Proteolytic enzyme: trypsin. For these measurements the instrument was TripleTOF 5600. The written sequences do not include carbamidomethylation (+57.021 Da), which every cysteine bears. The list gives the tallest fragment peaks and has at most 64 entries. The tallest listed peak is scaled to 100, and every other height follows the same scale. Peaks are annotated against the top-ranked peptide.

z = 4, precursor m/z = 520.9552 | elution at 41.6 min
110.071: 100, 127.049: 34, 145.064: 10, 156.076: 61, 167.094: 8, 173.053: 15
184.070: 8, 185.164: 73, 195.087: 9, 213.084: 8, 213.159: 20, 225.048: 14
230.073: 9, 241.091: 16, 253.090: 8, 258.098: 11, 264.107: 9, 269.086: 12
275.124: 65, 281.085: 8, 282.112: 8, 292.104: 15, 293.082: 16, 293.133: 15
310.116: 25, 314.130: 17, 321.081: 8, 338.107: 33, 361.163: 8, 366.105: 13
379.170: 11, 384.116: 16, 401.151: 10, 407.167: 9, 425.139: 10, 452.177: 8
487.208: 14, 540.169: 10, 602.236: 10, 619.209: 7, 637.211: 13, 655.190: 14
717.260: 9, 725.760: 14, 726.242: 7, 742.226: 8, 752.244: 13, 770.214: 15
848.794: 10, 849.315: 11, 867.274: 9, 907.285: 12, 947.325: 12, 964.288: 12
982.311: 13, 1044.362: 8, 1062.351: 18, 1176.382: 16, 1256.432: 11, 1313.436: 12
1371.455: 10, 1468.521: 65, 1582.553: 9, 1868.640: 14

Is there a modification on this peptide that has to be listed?
No, none.

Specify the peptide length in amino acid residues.
Residues: 20.

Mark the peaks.
110.071  immonium H
156.076  y1
167.094  internal GH-CO
185.164  a2
195.087  internal GH
213.084  internal PD
213.159  b2
253.090  internal HD
275.124  y2-H2O
293.133  y2
310.116  internal DGH
407.167  internal PDGH
425.139  internal DGHD
487.208  y4
602.236  y5
717.260  y6
725.760  y13-H2O(2+)
848.794  y16(2+)
947.325  y8
1062.351  y9
1256.432  y11
1371.455  y12
1468.521  y13
1582.553  y14
1868.640  y18

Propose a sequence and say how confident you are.
1. VIGDGGNPDGHDDDDDGHHH - almost certain, 99%

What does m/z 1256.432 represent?
At m/z 1256.432 the ion is y11, which denotes the last 11 residues (GHDDDDDGHHH), charge 1+.

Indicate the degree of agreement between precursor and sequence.
We calculate m/z 520.9549, so the error is +0.7 ppm.